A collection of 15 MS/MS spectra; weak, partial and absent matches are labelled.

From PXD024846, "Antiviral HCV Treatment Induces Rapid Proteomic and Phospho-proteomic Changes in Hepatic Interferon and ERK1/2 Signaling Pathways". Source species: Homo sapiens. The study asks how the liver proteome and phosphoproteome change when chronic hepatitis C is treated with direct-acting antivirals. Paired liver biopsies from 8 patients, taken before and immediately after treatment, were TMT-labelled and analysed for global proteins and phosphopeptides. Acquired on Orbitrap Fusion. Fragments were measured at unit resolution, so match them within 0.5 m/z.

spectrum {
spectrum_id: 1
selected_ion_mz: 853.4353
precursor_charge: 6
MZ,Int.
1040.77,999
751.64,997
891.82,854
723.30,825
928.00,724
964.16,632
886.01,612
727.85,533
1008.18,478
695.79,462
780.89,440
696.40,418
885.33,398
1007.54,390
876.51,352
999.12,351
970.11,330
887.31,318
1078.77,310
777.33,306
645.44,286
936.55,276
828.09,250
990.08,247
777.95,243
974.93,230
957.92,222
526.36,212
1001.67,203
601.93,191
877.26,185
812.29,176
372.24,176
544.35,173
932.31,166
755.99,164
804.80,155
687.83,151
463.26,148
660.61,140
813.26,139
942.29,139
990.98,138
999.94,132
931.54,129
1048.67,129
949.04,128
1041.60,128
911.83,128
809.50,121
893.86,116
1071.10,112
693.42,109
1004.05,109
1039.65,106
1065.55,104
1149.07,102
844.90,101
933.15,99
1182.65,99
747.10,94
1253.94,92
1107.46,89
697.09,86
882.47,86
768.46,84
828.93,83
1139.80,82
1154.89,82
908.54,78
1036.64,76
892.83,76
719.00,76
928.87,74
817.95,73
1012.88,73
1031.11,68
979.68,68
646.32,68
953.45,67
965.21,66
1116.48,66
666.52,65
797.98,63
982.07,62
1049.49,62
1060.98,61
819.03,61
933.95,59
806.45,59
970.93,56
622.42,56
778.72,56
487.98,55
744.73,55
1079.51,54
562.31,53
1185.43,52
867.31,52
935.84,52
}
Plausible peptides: {"[+229.1629]-SK[+229.1629]S[+79.9663]PLPPEEEAK[+229.1629]DEEEDQTLVNLDTYTSDLHFQVSK[+229.1629]": "highly likely, 90%", "[+229.1629]-S[+79.9663]K[+229.1629]SPLPPEEEAK[+229.1629]DEEEDQTLVNLDTYTSDLHFQVSK[+229.1629]": "less likely, 5%"}
The fragments leave the site open.
Intensity explained: 21% | Measured neutral mass: 5114.568 Da
Identified fragments, assuming the first:
b3-H3PO4(2+) 372.24
y2 463.26
y6(2+) 487.98
y3-H2O or y7(2+) 544.35
y3 562.31
y8(2+) 601.93
y9(2+) 645.44
b8(2+) 687.83
y12(2+) 828.09
y14(2+) 942.29
b19(3+) 970.11
b12-H3PO4(2+) 982.07
y15(2+) 999.12
b20(3+) 1007.54
b12(2+) 1031.11
b21(3+) 1040.77
y16(2+) 1048.67
b22(3+) 1078.77

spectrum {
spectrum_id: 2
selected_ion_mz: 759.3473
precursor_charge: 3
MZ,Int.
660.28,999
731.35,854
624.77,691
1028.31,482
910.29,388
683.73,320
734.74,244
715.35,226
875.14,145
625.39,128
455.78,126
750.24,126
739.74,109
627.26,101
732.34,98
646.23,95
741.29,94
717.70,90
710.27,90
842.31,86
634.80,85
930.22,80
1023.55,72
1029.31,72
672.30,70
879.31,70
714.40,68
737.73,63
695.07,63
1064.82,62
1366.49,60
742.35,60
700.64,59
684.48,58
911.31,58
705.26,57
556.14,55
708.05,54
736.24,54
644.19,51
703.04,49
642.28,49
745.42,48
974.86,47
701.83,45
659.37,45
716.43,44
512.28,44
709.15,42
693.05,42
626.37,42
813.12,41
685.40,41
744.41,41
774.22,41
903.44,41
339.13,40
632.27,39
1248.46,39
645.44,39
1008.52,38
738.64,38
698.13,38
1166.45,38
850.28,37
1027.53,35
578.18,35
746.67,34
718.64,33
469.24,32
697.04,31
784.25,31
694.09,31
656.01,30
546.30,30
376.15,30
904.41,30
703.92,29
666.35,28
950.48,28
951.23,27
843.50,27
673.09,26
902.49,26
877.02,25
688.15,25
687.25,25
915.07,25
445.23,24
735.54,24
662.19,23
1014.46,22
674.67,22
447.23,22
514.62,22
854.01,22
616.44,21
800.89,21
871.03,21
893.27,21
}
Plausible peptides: {"[+229.1629]-ST[+79.9663]SEGAWPQLPSGLSM[+15.9949]M[+15.9949]R": "about even, 40%", "[+229.1629]-S[+79.9663]TSEGAWPQLPSGLSM[+15.9949]M[+15.9949]R": "less likely, 35%", "[+229.1629]-STS[+79.9663]EGAWPQLPSGLSM[+15.9949]M[+15.9949]R": "less likely, 20%"}
The fragments leave the site open.
Measured neutral mass: 2275.020 Da
Identified fragments, assuming the first:
y8(2+) 455.78
y3 469.24
y4 556.14
y11(2+) 624.77
b9(2+) 627.26
b10-H3PO4(2+) 634.80
b10(2+) 683.73
y12(2+) 717.70
b6 842.31
b6 iso1 843.50
y8 910.29
y8 iso1 911.31
y9 1023.55
b8-H3PO4 1027.53
b7 1028.31
b7 iso1 1029.31
y11 1248.46
b10 1366.49

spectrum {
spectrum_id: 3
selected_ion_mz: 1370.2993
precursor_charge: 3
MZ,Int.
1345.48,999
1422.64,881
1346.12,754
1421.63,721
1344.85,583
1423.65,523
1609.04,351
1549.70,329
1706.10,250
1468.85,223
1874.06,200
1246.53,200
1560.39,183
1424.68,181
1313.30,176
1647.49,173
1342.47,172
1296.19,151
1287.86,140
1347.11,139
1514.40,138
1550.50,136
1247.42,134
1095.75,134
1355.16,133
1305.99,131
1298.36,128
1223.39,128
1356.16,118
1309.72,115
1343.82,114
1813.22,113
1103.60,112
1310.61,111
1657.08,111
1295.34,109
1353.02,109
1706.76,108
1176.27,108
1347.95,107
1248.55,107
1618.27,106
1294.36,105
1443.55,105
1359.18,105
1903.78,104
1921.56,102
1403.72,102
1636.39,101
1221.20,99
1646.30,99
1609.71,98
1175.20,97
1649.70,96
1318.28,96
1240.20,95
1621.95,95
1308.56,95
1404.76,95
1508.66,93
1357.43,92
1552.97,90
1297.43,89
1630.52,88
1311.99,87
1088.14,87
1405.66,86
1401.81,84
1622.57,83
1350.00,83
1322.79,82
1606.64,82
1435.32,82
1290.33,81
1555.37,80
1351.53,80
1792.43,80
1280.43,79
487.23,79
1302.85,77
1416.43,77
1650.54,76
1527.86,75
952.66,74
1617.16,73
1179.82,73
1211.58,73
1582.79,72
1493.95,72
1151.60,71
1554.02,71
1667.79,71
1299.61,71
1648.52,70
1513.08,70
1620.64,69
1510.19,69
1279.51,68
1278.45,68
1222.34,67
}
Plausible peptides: no reliable match
Measured neutral mass: 4107.876 Da

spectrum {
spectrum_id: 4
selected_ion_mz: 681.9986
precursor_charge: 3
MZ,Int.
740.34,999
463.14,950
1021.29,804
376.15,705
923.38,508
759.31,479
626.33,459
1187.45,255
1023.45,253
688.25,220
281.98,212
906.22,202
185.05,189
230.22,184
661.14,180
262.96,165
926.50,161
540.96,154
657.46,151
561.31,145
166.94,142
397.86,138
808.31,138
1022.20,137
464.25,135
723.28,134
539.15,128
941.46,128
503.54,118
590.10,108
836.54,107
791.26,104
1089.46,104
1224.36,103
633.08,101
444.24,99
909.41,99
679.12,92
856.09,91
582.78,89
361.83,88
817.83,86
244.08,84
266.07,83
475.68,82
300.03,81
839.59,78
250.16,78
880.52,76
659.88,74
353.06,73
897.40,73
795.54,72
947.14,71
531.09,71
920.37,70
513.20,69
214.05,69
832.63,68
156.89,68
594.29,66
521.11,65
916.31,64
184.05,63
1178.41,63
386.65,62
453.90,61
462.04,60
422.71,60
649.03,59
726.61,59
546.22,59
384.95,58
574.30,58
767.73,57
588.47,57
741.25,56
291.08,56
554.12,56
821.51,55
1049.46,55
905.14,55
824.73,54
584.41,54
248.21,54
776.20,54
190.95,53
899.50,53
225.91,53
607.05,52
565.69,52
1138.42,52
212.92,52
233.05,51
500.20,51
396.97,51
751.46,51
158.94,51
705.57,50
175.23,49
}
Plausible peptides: {"[+229.1629]-S[+79.9663]SGFAFDPSVNYSK[+229.1629]": "about even, 55%", "[+229.1629]-SS[+79.9663]GFAFDPSVNYSK[+229.1629]": "about even, 45%"}
The fragments leave the site open.
Measured neutral mass: 2042.974 Da
Identified fragments, assuming the first:
y1 376.15
b1 396.97
y2 463.14
y2 iso1 464.25
a3 513.20
b3 540.96
b9-H3PO4(2+) 554.12
b4-H3PO4 590.10
y3 626.33
b5-H3PO4 or b11-H3PO4(2+) 661.14
y10(2+) 679.12
b4 688.25
y4-NH3 723.28
y4 740.34
b5 759.31
b12(2+) 791.26
b6-H3PO4 808.31
b6 906.22
y6-NH3 909.41
b7-H3PO4 923.38
y6 926.50
b7 1021.29
b7 iso1 1022.20
y7 1023.45
y8 1138.42
b9-H2O 1187.45

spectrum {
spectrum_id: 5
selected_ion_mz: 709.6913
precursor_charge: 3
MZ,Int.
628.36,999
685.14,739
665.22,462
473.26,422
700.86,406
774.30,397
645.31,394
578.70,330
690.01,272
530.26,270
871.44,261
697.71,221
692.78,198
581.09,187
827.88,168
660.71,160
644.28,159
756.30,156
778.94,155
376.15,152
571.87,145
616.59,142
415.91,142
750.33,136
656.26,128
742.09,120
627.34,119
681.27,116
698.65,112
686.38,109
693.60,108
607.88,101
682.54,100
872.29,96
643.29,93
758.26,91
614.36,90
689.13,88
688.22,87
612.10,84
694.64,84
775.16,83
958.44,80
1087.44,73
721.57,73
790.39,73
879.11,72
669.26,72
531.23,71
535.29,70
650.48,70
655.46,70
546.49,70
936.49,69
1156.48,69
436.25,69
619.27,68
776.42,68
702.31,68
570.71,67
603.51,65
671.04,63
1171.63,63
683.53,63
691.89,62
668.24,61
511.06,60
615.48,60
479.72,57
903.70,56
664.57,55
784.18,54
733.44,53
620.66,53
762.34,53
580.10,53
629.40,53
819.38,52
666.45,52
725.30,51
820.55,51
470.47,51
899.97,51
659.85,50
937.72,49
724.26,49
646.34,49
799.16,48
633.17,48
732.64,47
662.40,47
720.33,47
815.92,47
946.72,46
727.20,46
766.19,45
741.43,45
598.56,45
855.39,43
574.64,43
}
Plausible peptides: {"[+229.1629]-DSVINLSES[+79.9663]VEDGPK[+229.1629]": "more likely than not, 70%", "[+229.1629]-DSVINLS[+79.9663]ESVEDGPK[+229.1629]": "less likely, 30%"}
The fragments leave the site open.
Measured neutral mass: 2126.052 Da
Identified fragments, assuming the first:
y1 376.15
y2 473.26
b7(2+) 479.72
y3 530.26
b9-H3PO4(2+) 578.70
b4 644.28
y4 645.31
y4 iso1 646.34
y10(2+) 685.14
b11-H3PO4(2+) 692.78
b11(2+) or y11(2+) 742.09
b12-H3PO4(2+) or y12-H3PO4(2+) 750.33
y5-H2O 756.30
b5 758.26
y5 774.30
y5 iso1 775.16
b13-H3PO4(2+) 778.94
b13(2+) or b14-H3PO4(2+) 827.88
y6-H2O 855.39
b6 871.44
b6 iso1 872.29
b7 958.44
b8 1087.44
b9-H3PO4 1156.48

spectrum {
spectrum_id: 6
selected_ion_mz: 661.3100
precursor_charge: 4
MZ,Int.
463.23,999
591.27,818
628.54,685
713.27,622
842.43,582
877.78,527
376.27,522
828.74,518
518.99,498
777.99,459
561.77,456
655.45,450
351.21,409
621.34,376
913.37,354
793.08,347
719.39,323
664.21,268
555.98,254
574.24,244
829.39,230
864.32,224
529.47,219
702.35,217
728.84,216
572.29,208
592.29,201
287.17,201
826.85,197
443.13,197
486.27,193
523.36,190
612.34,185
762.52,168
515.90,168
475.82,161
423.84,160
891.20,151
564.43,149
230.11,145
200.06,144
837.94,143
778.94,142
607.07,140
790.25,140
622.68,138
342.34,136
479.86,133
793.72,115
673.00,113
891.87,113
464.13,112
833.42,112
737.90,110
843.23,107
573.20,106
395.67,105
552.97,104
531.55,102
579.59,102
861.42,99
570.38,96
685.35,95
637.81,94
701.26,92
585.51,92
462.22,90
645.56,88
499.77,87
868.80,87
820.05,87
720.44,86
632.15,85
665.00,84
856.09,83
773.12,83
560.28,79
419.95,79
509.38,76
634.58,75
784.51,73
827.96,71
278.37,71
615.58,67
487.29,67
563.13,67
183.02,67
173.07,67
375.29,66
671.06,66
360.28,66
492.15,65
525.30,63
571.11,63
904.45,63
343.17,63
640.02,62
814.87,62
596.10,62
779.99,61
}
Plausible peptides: {"[+229.1629]-SK[+229.1629]GDS[+79.9663]DIS[+79.9663]DEEAAQQSK[+229.1629]": "highly likely, 90%", "[+229.1629]-S[+79.9663]K[+229.1629]GDSDIS[+79.9663]DEEAAQQSK[+229.1629]": "less likely, 5%"}
The fragments leave the site open.
Intensity explained: 40% | Measured neutral mass: 2641.211 Da
Identified fragments, assuming the first:
y4(2+) 360.28
y1 376.27
b4(2+) 423.84
y2 463.23
y2 iso1 464.13
b6-H3PO4(2+) 515.90
y8(2+) 560.28
b7-H3PO4(2+) 572.29
y3 591.27
y3 iso1 592.29
b7(2+) 621.34
b9-H3PO4(2+) 713.27
y4 719.39
y4 iso1 720.44
b9(2+) 762.52
b10-H3PO4(2+) 777.99
y5 790.25
b10(2+) 826.85
b4-NH3 829.39
b11-H3PO4(2+) 842.43
y6 861.42
b12-H3PO4(2+) 877.78
b13-H3PO4(2+) 913.37

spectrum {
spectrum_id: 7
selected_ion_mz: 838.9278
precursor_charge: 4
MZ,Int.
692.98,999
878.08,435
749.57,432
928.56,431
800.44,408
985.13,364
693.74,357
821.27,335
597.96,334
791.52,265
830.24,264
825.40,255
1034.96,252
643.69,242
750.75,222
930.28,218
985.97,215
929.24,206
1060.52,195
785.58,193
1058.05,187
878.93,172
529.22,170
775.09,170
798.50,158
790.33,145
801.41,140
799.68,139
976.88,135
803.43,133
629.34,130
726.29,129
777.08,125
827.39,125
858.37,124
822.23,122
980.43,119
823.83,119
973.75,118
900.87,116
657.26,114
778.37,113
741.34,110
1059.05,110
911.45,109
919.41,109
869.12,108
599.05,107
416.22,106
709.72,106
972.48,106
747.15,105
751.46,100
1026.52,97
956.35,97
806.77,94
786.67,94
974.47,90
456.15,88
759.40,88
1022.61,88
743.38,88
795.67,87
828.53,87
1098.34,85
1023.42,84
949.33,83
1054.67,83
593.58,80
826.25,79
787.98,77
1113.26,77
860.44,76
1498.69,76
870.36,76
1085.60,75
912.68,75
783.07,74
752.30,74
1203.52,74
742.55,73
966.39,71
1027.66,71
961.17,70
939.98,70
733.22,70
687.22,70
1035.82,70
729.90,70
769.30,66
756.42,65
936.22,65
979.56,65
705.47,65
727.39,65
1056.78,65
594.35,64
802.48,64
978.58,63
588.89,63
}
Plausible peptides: {"[+229.1629]-LGVADIIDC[+57.0215]VVLTSS[+79.9663]PEATETSQQLQLR": "highly likely, 85%", "[+229.1629]-LGVADIIDC[+57.0215]VVLTS[+79.9663]SPEATETSQQLQLR": "less likely, 10%"}
The fragments leave the site open.
Intensity explained: 29% | Measured neutral mass: 3351.682 Da
Identified fragments, assuming the first:
y3 416.22
y4 529.22
y5 657.26
b11(2+) 692.98
b12(2+) 749.57
y6 or y14-H3PO4(2+) 785.58
b6 798.50
y15(2+) 878.08
b7 911.45
y16(2+) 928.56
y17-H3PO4(2+) 936.22
y8 973.75
y17(2+) 985.13
b8 or b18-H3PO4(2+) 1026.52
y18(2+) or y19-H3PO4(2+) 1034.96
y9-NH3 1085.60
y10 1203.52

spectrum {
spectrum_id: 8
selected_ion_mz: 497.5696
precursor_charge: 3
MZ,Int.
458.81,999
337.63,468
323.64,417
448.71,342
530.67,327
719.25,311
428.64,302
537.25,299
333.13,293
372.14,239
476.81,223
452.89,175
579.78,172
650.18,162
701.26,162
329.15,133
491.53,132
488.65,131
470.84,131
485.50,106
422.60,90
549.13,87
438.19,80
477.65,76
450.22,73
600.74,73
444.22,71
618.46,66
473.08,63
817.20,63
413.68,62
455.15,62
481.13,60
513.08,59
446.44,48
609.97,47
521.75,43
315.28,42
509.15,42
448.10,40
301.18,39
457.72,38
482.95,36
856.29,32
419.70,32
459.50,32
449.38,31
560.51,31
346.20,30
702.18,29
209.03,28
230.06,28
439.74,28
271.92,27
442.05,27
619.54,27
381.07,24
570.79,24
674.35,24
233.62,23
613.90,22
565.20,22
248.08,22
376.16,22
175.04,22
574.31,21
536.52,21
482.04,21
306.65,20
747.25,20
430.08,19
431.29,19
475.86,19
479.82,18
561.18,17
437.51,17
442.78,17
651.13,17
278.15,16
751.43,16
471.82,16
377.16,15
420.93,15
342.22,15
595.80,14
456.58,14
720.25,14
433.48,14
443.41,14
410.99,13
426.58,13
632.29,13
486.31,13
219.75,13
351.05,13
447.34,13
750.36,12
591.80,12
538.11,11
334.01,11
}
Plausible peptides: {"[+229.1629]-VHAHS[+79.9663]TTDSAR": "highly likely, 90%", "[+229.1629]-VHAHST[+79.9663]TDSAR": "less likely, 10%"}
The fragments leave the site open.
Intensity explained: 43% | Measured neutral mass: 1489.687 Da
Identified fragments, assuming the first:
y1 175.04
a1 301.18
b1 329.15
y3 333.13
b4(2+) 337.63
b5-H3PO4(2+) 372.14
b6-H3PO4(2+) 422.60
y8-H3PO4(2+) 428.64
a2 438.19
y4 448.10
precursor-H2O(3+) 491.53
b8-H3PO4(2+) 530.67
b3 537.25
b3 iso1 538.11
y5 549.13
b9-H3PO4(2+) 574.31
b8(2+) 579.78
b10-H3PO4(2+) 609.97
y6 650.18
y6 iso1 651.13
b4 674.35
y7-H3PO4 719.25
y7-H3PO4 iso1 720.25
y7 817.20
y8-H3PO4 856.29

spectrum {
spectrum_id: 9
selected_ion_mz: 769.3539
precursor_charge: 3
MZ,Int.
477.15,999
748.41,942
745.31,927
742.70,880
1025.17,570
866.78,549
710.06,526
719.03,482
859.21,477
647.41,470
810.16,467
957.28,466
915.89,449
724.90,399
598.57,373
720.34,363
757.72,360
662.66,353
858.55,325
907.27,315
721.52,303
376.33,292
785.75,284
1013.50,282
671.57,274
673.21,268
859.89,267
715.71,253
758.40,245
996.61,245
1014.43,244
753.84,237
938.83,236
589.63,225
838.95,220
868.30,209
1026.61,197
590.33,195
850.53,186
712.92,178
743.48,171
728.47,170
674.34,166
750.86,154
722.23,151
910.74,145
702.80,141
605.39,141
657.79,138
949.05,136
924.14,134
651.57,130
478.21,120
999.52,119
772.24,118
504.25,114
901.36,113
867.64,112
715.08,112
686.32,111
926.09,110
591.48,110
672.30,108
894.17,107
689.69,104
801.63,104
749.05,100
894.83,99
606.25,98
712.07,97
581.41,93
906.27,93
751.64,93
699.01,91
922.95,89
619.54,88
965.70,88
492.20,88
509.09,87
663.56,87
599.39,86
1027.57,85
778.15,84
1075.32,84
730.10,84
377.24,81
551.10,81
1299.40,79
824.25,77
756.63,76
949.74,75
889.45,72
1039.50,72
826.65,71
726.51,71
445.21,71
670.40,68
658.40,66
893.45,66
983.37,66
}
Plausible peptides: {"[+229.1629]-SQHS[+79.9663]SGNGNDFEM[+15.9949]ITK[+229.1629]": "about even, 55%", "[+229.1629]-SQHSS[+79.9663]GNGNDFEM[+15.9949]ITK[+229.1629]": "less likely, 35%", "[+229.1629]-S[+79.9663]QHSSGNGNDFEM[+15.9949]ITK[+229.1629]": "less likely, 10%"}
The fragments leave the site open.
Measured neutral mass: 2305.040 Da
Identified fragments, assuming the first:
y1 376.33
y1 iso1 377.24
b2 445.21
y2 477.15
y2 iso1 478.21
b7(2+) 504.25
y3 590.33
b10-H3PO4(2+) 598.57
b10(2+) 647.41
b13-H3PO4(2+) 810.16
b13(2+) 859.21
b14-H3PO4(2+) or y5 866.78
b6 893.45
y6 1013.50
y9 1299.40

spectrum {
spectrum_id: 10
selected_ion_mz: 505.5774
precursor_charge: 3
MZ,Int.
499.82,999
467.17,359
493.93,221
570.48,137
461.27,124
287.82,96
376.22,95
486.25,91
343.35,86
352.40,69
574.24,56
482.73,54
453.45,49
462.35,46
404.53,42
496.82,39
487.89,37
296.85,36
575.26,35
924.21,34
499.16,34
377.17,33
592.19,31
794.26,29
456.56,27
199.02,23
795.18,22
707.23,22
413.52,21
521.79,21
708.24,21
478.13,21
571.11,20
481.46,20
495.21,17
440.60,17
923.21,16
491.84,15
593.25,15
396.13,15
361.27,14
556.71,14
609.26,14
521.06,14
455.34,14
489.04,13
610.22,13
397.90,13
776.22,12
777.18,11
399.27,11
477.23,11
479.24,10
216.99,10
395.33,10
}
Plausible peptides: {"[+229.1629]-YS[+79.9663]FSEDTK[+229.1629]": "more likely than not, 70%", "[+229.1629]-Y[+79.9663]SFSEDTK[+229.1629]": "less likely, 25%"}
The fragments leave the site open.
Measured neutral mass: 1513.710 Da
Identified fragments, assuming the first:
y3-H2O(2+) 287.82
y3(2+) 296.85
y1 376.22
y1 iso1 377.17
y6(2+) 478.13
precursor-H2O(3+) 499.82
b7(2+) 570.48
y3-H2O 574.24
y3 592.19
y3 iso1 593.25
b3 707.23
b4 794.26

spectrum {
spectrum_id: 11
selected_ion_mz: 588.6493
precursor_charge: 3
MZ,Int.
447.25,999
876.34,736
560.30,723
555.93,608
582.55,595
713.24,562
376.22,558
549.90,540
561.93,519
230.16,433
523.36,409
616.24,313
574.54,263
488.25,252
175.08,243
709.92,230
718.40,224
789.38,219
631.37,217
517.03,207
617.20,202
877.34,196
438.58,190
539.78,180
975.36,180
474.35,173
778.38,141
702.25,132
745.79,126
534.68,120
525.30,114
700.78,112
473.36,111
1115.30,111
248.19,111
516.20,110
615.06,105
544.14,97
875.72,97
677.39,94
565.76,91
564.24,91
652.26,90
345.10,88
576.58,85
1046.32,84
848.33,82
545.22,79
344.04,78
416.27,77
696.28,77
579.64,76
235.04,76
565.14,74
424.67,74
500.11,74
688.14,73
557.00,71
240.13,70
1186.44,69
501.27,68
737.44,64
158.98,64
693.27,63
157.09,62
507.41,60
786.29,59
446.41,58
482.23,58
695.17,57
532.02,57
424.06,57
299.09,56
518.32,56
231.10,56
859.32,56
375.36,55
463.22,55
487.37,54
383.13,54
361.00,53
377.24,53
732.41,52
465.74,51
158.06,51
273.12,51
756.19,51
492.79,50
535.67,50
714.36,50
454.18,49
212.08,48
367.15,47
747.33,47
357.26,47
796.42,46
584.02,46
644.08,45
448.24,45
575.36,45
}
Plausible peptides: {"[+229.1629]-TS[+79.9663]SQYVASAIAK[+229.1629]": "less likely, 35%", "[+229.1629]-T[+79.9663]SSQYVASAIAK[+229.1629]": "less likely, 35%", "[+229.1629]-TSS[+79.9663]QYVASAIAK[+229.1629]": "less likely, 25%"}
The fragments leave the site open.
Measured neutral mass: 1762.926 Da
Identified fragments, assuming the first:
y1 376.22
y1 iso1 377.24
y2 447.25
y2 iso1 448.24
b6(2+) 488.25
precursor-H3PO4(3+) 555.93
y3 560.30
precursor-H2O(3+) 582.55
y4 631.37
b4 713.24
b4 iso1 714.36
y5 718.40
b5-H3PO4 778.38
y6 789.38
a5 848.33
b5-NH3 859.32
b5 876.34
b5 iso1 877.34
b6 975.36
b7 1046.32
b9-H2O 1186.44

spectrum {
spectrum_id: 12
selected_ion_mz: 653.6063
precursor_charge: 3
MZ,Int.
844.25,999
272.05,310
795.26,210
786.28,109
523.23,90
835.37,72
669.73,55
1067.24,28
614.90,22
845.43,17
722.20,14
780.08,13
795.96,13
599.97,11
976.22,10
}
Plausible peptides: unknown
Measured neutral mass: 1957.797 Da

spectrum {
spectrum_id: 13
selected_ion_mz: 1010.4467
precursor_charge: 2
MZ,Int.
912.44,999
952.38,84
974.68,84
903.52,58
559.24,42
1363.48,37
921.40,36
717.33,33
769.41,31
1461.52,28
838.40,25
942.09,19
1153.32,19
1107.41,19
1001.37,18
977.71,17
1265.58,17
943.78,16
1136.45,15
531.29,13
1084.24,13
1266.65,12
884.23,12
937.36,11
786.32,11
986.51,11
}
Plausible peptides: unidentified
Measured neutral mass: 2018.879 Da

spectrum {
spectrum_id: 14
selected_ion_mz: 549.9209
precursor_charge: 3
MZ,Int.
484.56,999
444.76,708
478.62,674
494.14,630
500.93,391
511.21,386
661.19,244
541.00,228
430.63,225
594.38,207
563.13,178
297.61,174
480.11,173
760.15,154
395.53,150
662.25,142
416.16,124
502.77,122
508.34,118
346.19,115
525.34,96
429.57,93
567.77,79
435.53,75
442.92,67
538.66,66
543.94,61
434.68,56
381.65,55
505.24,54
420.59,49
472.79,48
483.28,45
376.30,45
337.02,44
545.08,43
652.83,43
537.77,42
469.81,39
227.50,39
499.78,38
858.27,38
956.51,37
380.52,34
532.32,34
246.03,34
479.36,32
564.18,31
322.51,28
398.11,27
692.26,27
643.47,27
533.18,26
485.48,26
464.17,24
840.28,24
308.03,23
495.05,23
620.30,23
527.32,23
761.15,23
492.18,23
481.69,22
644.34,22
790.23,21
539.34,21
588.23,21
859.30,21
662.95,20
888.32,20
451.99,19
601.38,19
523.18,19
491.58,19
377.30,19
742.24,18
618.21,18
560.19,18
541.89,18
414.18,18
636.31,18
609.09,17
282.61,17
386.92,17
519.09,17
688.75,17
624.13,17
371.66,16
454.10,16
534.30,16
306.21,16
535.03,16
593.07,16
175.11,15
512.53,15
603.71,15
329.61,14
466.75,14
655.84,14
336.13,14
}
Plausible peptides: {"[+229.1629]-HSAS[+79.9663]PVVFTS[+79.9663]AR": "highly likely, 85%", "[+229.1629]-HSAS[+79.9663]PVVFT[+79.9663]SAR": "less likely, 10%"}
The fragments leave the site open.
Intensity explained: 46% | Measured neutral mass: 1646.741 Da
Identified fragments, assuming the first:
y2 246.03
b4-H3PO4(2+) 297.61
b5-H3PO4(2+) 346.19
b6-H3PO4(2+) or b5(2+) 395.53
y4-H3PO4 416.16
y7(2+) 430.63
b6(2+) 444.76
y8(2+) 478.62
b7(2+) 494.14
b3 525.34
y5-H3PO4 563.13
y5-H3PO4 iso1 564.18
b8(2+) 567.77
b4-H3PO4 594.38
b10-H3PO4(2+) 652.83
y5 661.19
b4 692.26
y6 760.15
y6 iso1 761.15
y8 956.51

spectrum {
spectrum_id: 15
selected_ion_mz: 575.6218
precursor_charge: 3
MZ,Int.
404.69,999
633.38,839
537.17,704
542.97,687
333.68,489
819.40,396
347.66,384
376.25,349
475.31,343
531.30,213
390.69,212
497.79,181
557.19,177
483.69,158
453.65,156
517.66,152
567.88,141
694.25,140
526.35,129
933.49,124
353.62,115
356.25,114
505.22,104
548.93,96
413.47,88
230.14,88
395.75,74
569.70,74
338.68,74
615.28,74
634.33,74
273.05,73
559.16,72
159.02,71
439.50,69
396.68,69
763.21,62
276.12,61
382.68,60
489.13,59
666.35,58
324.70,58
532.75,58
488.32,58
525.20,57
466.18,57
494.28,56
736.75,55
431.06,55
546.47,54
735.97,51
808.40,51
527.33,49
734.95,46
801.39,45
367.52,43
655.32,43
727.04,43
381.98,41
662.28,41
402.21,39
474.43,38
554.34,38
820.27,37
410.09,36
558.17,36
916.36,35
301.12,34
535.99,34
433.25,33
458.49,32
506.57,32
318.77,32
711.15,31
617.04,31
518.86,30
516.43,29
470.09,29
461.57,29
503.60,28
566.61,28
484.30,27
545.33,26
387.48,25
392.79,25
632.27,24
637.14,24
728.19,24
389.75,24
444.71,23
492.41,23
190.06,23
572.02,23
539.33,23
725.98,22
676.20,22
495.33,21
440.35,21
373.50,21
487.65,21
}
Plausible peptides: {"[+229.1629]-GGSGS[+79.9663]HNWGTVK[+229.1629]": "about even, 60%", "[+229.1629]-GGS[+79.9663]GSHNWGTVK[+229.1629]": "about even, 40%"}
The fragments leave the site open.
Measured neutral mass: 1723.844 Da
Identified fragments, assuming the first:
W immonium 159.02
b6-H3PO4(2+) 347.66
y1 376.25
b7-H3PO4(2+) 404.69
y8(3+) 413.47
b7(2+) 453.65
y2 475.31
b4 488.32
b8-H3PO4(2+) 497.79
b9-H3PO4(2+) 526.35
precursor-H3PO4(3+) 542.97
b5-H3PO4 557.19
b5-H3PO4 iso1 558.17
y4 633.38
y4 iso1 634.33
b5 655.32
b6-H3PO4 694.25
b7-H3PO4 808.40
y5 819.40
y5 iso1 820.27
y6 933.49